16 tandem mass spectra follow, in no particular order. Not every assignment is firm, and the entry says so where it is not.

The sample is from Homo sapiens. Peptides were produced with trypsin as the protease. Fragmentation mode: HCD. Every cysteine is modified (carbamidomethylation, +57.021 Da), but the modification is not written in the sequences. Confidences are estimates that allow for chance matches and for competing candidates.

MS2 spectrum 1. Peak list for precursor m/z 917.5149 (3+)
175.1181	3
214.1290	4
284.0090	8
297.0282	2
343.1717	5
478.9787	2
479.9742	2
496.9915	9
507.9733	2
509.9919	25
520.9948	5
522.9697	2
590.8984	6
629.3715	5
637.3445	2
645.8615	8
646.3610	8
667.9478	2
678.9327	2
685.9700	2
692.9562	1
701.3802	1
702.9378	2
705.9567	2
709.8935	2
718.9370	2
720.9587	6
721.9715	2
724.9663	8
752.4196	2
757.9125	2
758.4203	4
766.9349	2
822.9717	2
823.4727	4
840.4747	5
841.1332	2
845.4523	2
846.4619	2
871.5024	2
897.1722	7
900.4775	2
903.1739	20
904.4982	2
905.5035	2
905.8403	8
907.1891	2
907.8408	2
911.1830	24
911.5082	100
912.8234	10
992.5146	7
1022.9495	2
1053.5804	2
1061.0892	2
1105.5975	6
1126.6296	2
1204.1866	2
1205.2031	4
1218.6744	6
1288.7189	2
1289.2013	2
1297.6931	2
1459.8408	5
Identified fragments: 175.12 is y1, 629.37 is y7, 758.42 is y8, 845.45 is y9, 992.51 is y10, 1105.60 is y11, 1218.67 is y12, 1459.84 is y14, 1204.19 is y21++, 214.13 is b2, 343.17 is b3, 645.86 is b10++, 709.89 is b11++, 822.97 is b13++, 1061.09 is b17++, 637.34 is b10-NH3++, 701.38 is b11-NH3++, 757.91 is b12-NH3++, 911.18 is precursor-H2O+++, 911.51 is precursor-NH3+++, 646.36 is b10++ M+1, 823.47 is b13++ M+1, 846.46 is y9 M+1
Candidates:
- GRERRVFLFEQIIIFSEALGGGVR picked at isotope +1 [90%]
Calculated monoisotopic mass: 2748.5188 Da
Order taken from the database: G1-R2, R4-E10, A18-V23

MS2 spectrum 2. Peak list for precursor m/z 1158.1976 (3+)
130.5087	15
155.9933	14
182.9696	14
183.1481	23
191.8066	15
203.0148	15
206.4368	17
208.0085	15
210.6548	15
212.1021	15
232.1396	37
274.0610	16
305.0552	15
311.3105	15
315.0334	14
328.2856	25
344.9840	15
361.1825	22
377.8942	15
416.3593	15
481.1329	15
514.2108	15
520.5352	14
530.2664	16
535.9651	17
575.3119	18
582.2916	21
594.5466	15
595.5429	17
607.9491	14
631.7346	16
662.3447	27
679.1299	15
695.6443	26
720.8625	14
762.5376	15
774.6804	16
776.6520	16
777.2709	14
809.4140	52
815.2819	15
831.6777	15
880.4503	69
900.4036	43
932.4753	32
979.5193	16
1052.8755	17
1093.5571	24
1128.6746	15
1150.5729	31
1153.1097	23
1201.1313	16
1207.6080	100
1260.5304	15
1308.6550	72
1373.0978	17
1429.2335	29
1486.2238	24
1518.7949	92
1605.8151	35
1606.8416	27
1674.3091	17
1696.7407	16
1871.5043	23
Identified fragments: 232.14 is y2, 361.18 is y3, 575.31 is y5, 662.34 is y6, 809.41 is y7, 880.45 is y8, 979.52 is y9, 1093.56 is y10, 1150.57 is y11, 1207.61 is y12, 1308.66 is y13, 1518.79 is y15, 1605.82 is y16, 900.40 is b9
Candidates:
- TGGDEQQALCTDEFSDISPLTGGNVAFSTLEGR [90%]
Calculated monoisotopic mass: 3471.5736 Da
Order taken from the database: T1-L9, C10-I17, P19-L20, T29-L30, G32-R33

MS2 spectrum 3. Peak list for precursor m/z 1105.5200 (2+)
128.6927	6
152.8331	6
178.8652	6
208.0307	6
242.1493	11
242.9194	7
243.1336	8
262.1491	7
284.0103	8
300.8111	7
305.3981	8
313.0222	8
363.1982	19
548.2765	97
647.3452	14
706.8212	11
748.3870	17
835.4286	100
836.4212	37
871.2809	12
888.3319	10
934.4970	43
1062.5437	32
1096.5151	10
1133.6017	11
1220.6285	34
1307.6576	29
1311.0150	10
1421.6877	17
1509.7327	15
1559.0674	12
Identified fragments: 262.15 is y2, 363.20 is y3, 548.28 is y5, 647.35 is y6, 748.39 is y7, 835.43 is y8, 934.50 is y9, 1062.54 is y10, 1133.60 is y11, 1220.63 is y12, 1307.66 is y13, 1421.69 is y14, 242.15 is b3, 1096.52 is precursor-NH3++, 243.13 is internal-LE
Candidates:
- GALETDNSNSSAQVSTVGQTSR picked at isotope +1 [90%]
Calculated monoisotopic mass: 2208.0254 Da
Order taken from the database: G1-L3, E4-S8, G18-Q19, S21-R22

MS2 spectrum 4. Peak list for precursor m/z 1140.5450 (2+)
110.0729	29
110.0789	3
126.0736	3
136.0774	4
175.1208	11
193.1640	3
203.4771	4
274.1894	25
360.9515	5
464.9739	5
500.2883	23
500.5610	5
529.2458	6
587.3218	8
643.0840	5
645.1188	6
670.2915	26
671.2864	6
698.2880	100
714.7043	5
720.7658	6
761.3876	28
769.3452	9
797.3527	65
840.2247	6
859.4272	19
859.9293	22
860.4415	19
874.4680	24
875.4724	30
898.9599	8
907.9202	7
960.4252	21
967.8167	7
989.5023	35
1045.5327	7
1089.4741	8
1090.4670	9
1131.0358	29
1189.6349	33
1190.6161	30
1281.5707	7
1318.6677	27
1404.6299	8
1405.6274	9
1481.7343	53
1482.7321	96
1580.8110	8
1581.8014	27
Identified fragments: 175.12 is y1, 274.19 is y2, 500.29 is y4, 587.32 is y5, 761.39 is y7, 874.47 is y8, 989.50 is y9, 1189.63 is y11, 1318.67 is y12, 1481.73 is y13, 1580.81 is y14, 859.43 is y15++, 529.25 is internal-VYEH, 110.07 is imm. H, 136.08 is imm. Y, 859.93 is y15++ M+1, 1482.73 is y13 M+1
Candidates:
- (+42.01)-EVYEHVYETVDISSSPEVR [99%]
Calculated monoisotopic mass: 2279.0594 Da
Order taken from the database: E1-E4, T9-V10, P16-E17

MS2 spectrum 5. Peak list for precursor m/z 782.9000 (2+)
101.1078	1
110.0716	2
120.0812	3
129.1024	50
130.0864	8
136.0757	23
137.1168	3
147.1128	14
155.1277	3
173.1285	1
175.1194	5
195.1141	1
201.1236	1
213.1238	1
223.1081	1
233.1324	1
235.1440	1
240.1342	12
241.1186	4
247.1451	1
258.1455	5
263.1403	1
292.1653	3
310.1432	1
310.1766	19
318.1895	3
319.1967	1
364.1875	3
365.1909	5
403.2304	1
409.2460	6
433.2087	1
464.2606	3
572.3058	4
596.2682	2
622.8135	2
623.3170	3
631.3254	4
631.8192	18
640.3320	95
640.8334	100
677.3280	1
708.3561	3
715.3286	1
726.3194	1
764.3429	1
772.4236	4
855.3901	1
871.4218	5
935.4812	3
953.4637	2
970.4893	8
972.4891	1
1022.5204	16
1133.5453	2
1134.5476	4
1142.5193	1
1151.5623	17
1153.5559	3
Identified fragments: 147.11 is y1, 310.18 is y2, 409.25 is y3, 572.31 is y4, 772.42 is y6, 935.48 is y7, 1022.52 is y8, 1151.56 is y9, 640.33 is y10++, 129.10 is y1-H2O, 130.09 is y1-NH3, 292.17 is y2-H2O, 1133.55 is y9-H2O, 631.33 is y10-H2O++, 631.82 is y10-NH3++, 173.13 is internal-SI-CO, 201.12 is internal-SI, 235.14 is internal-YV-CO, 240.13 is internal-KE-H2O, 258.15 is internal-KE, 263.14 is internal-YV, 364.19 is internal-YSI, 101.11 is imm. K, 136.08 is imm. Y, 640.83 is y10++ M+1
Candidates:
- (+42.01)-SRKESYSIYVYK [99%]
Calculated monoisotopic mass: 1563.7933 Da
Order taken from the database: S1-R2, S7-I8

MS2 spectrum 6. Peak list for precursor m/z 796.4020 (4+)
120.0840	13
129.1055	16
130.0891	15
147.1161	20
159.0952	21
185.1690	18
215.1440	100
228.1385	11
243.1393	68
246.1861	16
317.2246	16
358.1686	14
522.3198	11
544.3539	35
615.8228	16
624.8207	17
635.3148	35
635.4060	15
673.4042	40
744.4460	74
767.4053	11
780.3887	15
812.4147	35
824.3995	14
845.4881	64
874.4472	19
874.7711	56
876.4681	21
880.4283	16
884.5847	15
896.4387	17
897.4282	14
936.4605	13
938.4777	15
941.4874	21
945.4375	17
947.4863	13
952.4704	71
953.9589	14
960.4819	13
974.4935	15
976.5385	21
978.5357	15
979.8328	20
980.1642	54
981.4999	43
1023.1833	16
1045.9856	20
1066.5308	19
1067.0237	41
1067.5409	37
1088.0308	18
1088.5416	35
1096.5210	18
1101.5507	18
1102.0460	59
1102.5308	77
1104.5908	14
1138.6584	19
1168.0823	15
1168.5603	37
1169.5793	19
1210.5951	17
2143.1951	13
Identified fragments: 317.22 is y3, 544.35 is y5, 845.49 is y8, 1169.58 is b20++
Candidates:
- (+43.01)-LEDSLWVSLTDQHVQLPMAMTAENLAVK [50%]
- LEDSLWVSLTDQHVQLPMAMTAENLAVK(+43.01) [10%]
Same sequence; the site is what is uncertain.

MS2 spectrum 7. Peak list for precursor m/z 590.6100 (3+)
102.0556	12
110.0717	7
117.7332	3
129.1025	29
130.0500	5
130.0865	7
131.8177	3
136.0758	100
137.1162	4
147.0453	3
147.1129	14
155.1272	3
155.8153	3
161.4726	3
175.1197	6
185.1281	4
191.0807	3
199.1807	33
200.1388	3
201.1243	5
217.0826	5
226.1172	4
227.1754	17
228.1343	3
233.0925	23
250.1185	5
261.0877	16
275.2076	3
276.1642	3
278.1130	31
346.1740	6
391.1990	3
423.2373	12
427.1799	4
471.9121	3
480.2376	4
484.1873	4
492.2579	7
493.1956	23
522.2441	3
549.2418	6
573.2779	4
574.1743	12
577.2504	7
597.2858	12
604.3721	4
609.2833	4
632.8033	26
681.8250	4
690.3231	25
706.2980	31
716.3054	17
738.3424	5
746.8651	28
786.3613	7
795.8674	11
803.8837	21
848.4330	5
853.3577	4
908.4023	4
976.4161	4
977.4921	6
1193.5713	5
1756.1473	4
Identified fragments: 147.11 is y1, 275.21 is y2, 604.37 is y5, 848.43 is y7, 977.49 is y8, 1193.57 is y10, 597.29 is y10++, 632.80 is y11++, 690.32 is y12++, 746.87 is y13++, 803.88 is y14++, 278.11 is b2, 391.20 is b3, 577.25 is b5, 129.10 is y1-H2O, 130.09 is y1-NH3, 480.24 is y8-H2O++, 738.34 is y13-NH3++, 261.09 is b2-NH3, 250.12 is a2, 200.14 is internal-NL-CO, 217.08 is internal-SE, 228.13 is internal-NL, 102.06 is imm. E, 136.08 is imm. Y
Candidates:
- YNLDASEEEDSNKKK [99%]
Calculated monoisotopic mass: 1768.8115 Da
Order taken from the database: S6-E7, E9-D10, S11-K13

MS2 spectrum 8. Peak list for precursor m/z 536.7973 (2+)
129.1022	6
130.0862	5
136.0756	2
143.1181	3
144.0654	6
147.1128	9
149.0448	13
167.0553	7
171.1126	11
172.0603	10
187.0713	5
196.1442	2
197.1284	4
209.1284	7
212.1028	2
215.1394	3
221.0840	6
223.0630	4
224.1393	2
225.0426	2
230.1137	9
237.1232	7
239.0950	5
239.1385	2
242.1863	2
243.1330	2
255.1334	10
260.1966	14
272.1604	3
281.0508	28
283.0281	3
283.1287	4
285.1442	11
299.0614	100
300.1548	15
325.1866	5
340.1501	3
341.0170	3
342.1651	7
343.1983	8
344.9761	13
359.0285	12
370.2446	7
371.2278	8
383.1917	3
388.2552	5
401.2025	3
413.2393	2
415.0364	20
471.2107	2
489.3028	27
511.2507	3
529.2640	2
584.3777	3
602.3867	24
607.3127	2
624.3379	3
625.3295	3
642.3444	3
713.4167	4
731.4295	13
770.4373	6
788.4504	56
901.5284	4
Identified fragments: 147.11 is y1, 260.20 is y2, 388.26 is y3, 489.30 is y4, 602.39 is y5, 731.43 is y6, 788.45 is y7, 901.53 is y8, 172.06 is b1, 285.14 is b2, 342.17 is b3, 471.21 is b4, 129.10 is y1-H2O, 130.09 is y1-NH3, 242.19 is y2-H2O, 370.24 is y3-H2O, 371.23 is y3-NH3, 584.38 is y5-H2O, 713.42 is y6-H2O, 770.44 is y7-H2O, 144.07 is a1, 300.15 is internal-IGE, 325.19 is internal-LTQ-H2O, 343.20 is internal-LTQ, 401.20 is internal-GELT, 413.24 is internal-IGEL
Candidates:
- (+42.01)-EIGELTQLK [99%]
Calculated monoisotopic mass: 1071.5812 Da
Order taken from the database: none

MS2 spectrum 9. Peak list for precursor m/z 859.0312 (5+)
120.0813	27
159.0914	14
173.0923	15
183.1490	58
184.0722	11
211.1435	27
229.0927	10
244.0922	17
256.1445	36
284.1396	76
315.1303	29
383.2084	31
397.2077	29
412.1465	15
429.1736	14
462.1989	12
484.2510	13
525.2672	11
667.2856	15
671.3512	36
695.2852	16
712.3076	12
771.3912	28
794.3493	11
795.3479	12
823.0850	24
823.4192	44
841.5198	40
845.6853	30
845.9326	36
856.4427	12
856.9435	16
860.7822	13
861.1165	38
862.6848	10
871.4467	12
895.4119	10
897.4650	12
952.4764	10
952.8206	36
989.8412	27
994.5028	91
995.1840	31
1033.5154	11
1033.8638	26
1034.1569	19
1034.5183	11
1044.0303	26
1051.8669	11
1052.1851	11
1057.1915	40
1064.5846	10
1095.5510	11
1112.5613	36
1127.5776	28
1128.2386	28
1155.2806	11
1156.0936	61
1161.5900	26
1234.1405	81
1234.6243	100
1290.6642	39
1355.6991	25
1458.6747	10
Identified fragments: 671.35 is y5, 856.44 is y13++, 994.50 is y15++, 1044.03 is y16++, 1112.56 is y17++, 1156.09 is y18++, 1234.14 is y20++, 823.09 is y20+++, 1290.66 is y21++, 860.78 is y21+++, 952.48 is y23+++, 995.18 is y24+++, 1033.52 is y25+++, 1057.19 is y26+++, 315.13 is b3, 429.17 is b4, 712.31 is b6, 1033.86 is b27+++, 412.15 is b4-NH3, 695.29 is b6-NH3, 794.35 is b7-NH3, 173.09 is a2, 183.15 is internal-PI-CO, 211.14 is internal-PI, 229.09 is internal-NN, 244.09 is internal-EN, 256.14 is internal-PW-CO, 284.14 is internal-PW, 383.21 is internal-PWV, 397.21 is internal-PIAD, 462.20 is internal-ADQF, 525.27 is internal-PIADQ, 120.08 is imm. F, 159.09 is imm. W, 795.35 is b7-NH3 M+1, 823.42 is y20+++ M+1, 856.94 is y13++ M+1, 861.12 is y21+++ M+1
Candidates:
- AENNPWVTPIADQFQLGVSHVFEYIRSETYKYLYGR [90%]
Calculated monoisotopic mass: 4290.1174 Da
Order taken from the database: A1-N3, P5-W6, V7-I10, F14-Q15, G17-V18, F22-E23, Y24-S27, E28-K31, Y32-R36

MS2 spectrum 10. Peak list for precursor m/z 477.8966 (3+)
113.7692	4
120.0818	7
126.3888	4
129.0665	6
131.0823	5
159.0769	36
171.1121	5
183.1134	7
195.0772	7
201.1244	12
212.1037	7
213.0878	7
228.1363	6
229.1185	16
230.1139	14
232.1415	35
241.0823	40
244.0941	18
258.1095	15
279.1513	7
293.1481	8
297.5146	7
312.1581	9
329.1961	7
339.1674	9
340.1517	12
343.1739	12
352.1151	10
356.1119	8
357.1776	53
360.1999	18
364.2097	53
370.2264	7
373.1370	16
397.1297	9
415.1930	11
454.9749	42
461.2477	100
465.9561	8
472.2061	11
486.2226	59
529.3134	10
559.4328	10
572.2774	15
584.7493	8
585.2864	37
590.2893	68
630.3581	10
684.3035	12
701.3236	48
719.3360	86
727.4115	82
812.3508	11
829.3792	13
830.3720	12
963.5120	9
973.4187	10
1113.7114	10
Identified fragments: 232.14 is y2, 360.20 is y3, 461.25 is y4, 590.29 is y5, 719.34 is y6, 229.12 is b2, 357.18 is b3, 486.22 is b4, 585.29 is b5, 343.17 is y3-NH3, 572.28 is y5-H2O, 701.32 is y6-H2O, 829.38 is y7-H2O, 830.37 is y7-NH3, 415.19 is y7-H2O++, 339.17 is b3-H2O, 340.15 is b3-NH3, 201.12 is a2, 228.14 is internal-VQ, 244.09 is internal-DQ, 258.11 is internal-QE, 373.14 is internal-DQE, 472.21 is internal-DQEV
Candidates:
- LDQEVQEETQGR [99%]
Calculated monoisotopic mass: 1430.6638 Da
Order taken from the database: L1-D2, G11-R12
Probably co-isolated: SAAPTSLGPR, charge 2, m/z 478.76; its peaks: 159.08 is b2, 230.11 is b3, 329.20 is y3, 529.31 is y5, 630.36 is y6, 727.41 is y7

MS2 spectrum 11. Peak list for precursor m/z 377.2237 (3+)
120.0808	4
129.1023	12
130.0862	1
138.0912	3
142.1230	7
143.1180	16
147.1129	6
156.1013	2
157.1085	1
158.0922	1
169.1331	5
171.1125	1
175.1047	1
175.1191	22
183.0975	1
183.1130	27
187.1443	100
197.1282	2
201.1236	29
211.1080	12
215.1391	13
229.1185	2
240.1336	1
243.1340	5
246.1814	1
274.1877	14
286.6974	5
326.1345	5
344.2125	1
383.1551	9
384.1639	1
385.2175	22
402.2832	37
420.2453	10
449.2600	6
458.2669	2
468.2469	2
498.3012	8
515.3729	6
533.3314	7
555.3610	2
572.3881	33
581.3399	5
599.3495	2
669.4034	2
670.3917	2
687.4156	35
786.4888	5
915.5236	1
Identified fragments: 175.12 is y1, 274.19 is y2, 402.28 is y3, 572.39 is y5, 286.70 is y5++, 687.42 is y6, 344.21 is y6++, 786.49 is y7, 915.52 is y8, 458.27 is y8++, 215.14 is b2, 157.11 is y1-H2O, 158.09 is y1-NH3, 555.36 is y5-NH3, 669.40 is y6-H2O, 670.39 is y6-NH3, 449.26 is y8-H2O++, 197.13 is b2-H2O, 187.14 is a2, 143.12 is internal-GI-CO, 171.11 is internal-GI, 201.12 is internal-EV-CO, 211.11 is internal-EV-H2O, 229.12 is internal-EV, 243.13 is internal-IE
Candidates:
- TIEVDGIKVR [99%]
Calculated monoisotopic mass: 1128.6503 Da
Order taken from the database: T1-I2, G6-I7

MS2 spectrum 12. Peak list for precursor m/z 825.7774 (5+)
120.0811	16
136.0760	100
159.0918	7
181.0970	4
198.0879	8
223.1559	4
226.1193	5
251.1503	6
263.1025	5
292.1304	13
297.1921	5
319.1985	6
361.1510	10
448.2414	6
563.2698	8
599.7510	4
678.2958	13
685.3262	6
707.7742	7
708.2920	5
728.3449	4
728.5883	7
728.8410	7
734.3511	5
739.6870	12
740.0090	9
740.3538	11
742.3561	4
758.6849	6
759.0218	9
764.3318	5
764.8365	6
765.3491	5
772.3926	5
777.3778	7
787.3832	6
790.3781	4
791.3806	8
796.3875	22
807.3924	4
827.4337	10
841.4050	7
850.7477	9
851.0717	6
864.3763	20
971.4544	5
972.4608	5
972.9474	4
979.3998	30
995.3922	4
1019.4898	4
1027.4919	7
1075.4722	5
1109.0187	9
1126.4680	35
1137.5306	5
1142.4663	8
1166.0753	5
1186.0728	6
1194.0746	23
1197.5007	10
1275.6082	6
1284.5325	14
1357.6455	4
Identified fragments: 319.20 is y3, 448.24 is y4, 563.27 is y5, 678.30 is y6, 864.38 is y7, 979.40 is y8, 1126.47 is y9, 1197.50 is y10, 1284.53 is y11, 251.15 is b2, 807.39 is b6, 599.75 is b9++, 764.33 is b12++, 1027.49 is b17++, 685.33 is b17+++, 1109.02 is b18++, 739.69 is b18+++, 777.38 is b19+++, 1194.07 is b20++, 796.39 is b20+++, 1275.61 is b21++, 850.75 is b21+++, 223.16 is a2, 263.10 is internal-FD, 292.13 is internal-QY, 120.08 is imm. F, 136.08 is imm. Y, 159.09 is imm. W, 764.84 is b12++ M+1
Candidates:
- HIQQYHM(+15.99)EDSEIKGEVLYLGYYQSAFDWDDETAK [99%]
Calculated monoisotopic mass: 4123.8422 Da
Order taken from the database: H1-I2, Q3-H6, M7-D9, S10-I12, K13-L17, Y22-Q23, T32-K34

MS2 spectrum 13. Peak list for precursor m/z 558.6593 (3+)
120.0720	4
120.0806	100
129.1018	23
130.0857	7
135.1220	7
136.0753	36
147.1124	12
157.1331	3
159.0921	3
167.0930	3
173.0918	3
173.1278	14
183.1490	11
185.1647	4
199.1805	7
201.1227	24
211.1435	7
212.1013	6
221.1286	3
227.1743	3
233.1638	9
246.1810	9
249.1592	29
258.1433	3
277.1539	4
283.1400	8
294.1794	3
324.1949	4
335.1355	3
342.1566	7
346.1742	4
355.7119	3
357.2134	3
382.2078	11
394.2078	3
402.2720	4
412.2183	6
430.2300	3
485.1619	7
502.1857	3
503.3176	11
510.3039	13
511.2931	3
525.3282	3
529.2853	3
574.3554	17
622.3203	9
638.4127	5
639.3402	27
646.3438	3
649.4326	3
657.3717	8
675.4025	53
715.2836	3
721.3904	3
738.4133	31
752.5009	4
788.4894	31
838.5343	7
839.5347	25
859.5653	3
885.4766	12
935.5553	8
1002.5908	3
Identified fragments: 147.11 is y1, 246.18 is y2, 173.13 is y3++, 402.27 is y4, 503.32 is y5, 574.36 is y6, 675.40 is y7, 788.49 is y8, 935.56 is y9, 357.21 is b3, 639.34 is b6, 738.41 is b7, 885.48 is b8, 129.10 is y1-H2O, 130.09 is y1-NH3, 622.32 is b6-NH3, 721.39 is b7-NH3, 201.12 is a2, 173.09 is internal-TA, 258.14 is internal-TGV, 283.14 is internal-PAN, 382.21 is internal-PANV, 120.08 is imm. F
Candidates:
- DIKPANVFITATGVVK picked at isotope +1 [90%]
Calculated monoisotopic mass: 1671.9560 Da
Order taken from the database: D1-K3, P4-N6

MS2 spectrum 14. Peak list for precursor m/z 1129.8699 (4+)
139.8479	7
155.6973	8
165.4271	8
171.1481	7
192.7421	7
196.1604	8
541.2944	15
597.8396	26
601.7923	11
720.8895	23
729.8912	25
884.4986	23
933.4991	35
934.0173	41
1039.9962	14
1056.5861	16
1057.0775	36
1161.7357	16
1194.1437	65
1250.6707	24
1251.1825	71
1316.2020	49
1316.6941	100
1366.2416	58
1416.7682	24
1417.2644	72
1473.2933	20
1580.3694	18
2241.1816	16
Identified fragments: 933.50 is y15++, 1056.59 is y17++, 1251.18 is y20++, 1316.69 is y21++, 1366.24 is y22++, 1416.77 is y23++, 1473.29 is y24++, 1580.37 is y26++, 541.29 is b9++, 597.84 is b10++, 729.89 is b12++, 1250.67 is y10-H2O, 720.89 is b12-H2O++, 884.50 is b15-H2O++, 934.02 is b16-H2O++, 2241.18 is b19-NH3, 1194.14 is b20-H2O++, 1417.26 is y23++ M+1
Candidates:
- ERPLPNIFNLYTILTVMLQ(+0.98)FFVHFLSLVYLYREAQAR [35%]
- ERPLPNIFNLYTILTVMLQFFVHFLSLVYLYREAQ(+0.98)AR [30%]
- ERPLPNIFNLYTILTVMLQFFVHFLSLVYLYREAQAR picked at isotope +1 [20%]

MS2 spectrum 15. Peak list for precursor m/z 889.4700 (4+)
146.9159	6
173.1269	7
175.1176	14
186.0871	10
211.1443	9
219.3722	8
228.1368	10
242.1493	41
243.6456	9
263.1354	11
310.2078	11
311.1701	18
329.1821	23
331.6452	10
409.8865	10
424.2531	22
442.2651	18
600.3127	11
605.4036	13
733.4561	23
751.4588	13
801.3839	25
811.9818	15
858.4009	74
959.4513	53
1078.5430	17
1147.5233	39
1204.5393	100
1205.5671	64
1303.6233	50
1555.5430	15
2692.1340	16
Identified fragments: 175.12 is y1, 600.31 is y4, 801.38 is y6, 858.40 is y7, 959.45 is y8, 1147.52 is y10, 1204.54 is y11, 1303.62 is y12, 242.15 is b2, 329.18 is b3, 442.27 is b4, 751.46 is b7, 311.17 is b3-H2O, 424.25 is b4-H2O, 733.46 is b7-H2O, 186.09 is internal-GQ, 211.14 is internal-IP, 263.14 is internal-YV, 310.21 is internal-PLV
Candidates:
- IQSIPLVIGQFLEAVDQNTAIVGSTTGSNYYVR picked at isotope +1 [90%]
Calculated monoisotopic mass: 3552.8464 Da
Order taken from the database: I1-Q2, P5-V7, I8-I21, S24-T25, S28-N29, Y30-V32

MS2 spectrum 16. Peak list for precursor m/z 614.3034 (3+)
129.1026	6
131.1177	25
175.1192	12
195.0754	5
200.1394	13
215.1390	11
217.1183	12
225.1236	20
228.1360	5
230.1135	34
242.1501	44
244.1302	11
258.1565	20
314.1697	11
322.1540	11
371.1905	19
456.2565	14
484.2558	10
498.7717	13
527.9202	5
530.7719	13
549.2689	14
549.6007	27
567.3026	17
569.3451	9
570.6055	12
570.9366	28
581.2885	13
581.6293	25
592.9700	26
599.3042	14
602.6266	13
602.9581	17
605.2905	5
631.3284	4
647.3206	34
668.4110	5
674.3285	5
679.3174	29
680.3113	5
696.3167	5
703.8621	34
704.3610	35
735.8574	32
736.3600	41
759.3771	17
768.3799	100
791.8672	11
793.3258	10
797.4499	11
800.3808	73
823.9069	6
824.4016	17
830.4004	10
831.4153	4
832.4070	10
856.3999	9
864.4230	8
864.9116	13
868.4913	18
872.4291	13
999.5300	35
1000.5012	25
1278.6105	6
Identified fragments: 175.12 is y1, 322.15 is y2, 704.36 is y5, 530.77 is y8++, 599.30 is y9++, 679.32 is y10++, 735.86 is y11++, 800.38 is y12++, 864.42 is y13++, 242.15 is b2, 371.19 is b3, 647.32 is b10++, 258.16 is y2-CH4SO, 484.26 is y4-CH4SO, 498.77 is y8-CH4SO++, 567.30 is y9-CH4SO++, 703.86 is y11-CH4SO++, 768.38 is y12-CH4SO++, 791.87 is y12-NH3++, 832.41 is y13-CH4SO++, 225.12 is b2-NH3, 592.97 is precursor-CH4SO+++, 736.36 is y11++ M+1
Candidates:
- LQELCHGWLRPEM(+15.99)R [99%]
Calculated monoisotopic mass: 1839.8872 Da
Order taken from the database: G7-L9, P11-E12